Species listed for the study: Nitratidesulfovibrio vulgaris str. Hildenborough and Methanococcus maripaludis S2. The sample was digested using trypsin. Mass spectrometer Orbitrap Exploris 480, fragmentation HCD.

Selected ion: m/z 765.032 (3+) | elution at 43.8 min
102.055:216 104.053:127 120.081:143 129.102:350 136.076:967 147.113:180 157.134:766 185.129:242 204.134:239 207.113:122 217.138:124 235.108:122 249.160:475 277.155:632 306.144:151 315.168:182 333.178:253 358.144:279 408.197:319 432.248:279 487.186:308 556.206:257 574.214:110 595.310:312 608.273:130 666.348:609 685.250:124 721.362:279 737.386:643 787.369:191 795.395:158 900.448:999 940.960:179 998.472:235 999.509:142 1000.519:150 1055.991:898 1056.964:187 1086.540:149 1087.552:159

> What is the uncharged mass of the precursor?
Neutral mass = 3 × (m/z − 1.00728) = 2292.074 Da.

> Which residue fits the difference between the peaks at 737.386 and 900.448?
The interval measures 163.062 and matches tyrosine (Y), residue mass 163.063.

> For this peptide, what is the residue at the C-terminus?
Lysine, symbol K.

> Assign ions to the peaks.
y1 +K (147.113), y2 +G (204.134), y3 +E (333.178), y4 +V (432.248), y5 +Y (595.310), y6 +A (666.348), y7 +A (737.386), y8 +Y (900.448), y9 +V (999.509), y10 +S (1086.540), b2 +LY (277.155), b3 +M (408.197), b6 +IAE (721.362), y1-H2O (129.102), y3-H2O (315.168), a2 (249.160), int(IA-CO) (157.134), int(IA) (185.129), int(YA-CO) (207.113), int(YA) (235.108), int(YAA) (306.144), int(EPM) (358.144), int(EPME) (487.186), imm(E) (102.055), imm(M) (104.053), imm(Y) (136.076), y9 13C (1000.519), y10 13C (1087.552)

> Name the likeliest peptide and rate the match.
1. LYMIAEPMEESVYAAYVEGK (99%)

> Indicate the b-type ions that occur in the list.
b2, b3 and b6.

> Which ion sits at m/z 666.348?
The peak at m/z 666.348 comes from y6, that is, the last 6 residues (AYVEGK), charge 1+.